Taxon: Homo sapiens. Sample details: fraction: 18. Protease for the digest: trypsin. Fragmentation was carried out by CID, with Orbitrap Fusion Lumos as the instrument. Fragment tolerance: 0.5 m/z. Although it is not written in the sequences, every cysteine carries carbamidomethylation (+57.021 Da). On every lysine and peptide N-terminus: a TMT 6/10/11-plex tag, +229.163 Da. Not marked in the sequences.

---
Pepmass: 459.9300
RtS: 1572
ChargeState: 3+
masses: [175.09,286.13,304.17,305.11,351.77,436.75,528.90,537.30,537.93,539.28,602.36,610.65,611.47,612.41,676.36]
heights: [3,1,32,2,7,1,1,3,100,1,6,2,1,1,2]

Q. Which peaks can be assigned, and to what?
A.
- y1+, 175.09
- y2+, 304.17
- b2++, 351.77
- b6++, 537.93
- y6+, 676.36

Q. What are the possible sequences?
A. KDGLSDER - fairly high, 95%

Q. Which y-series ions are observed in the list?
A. y1, y2 and y6.

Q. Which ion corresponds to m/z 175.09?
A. Ion: y1+. m/z: 175.09. Corresponds to the last residue (R), charge 1+.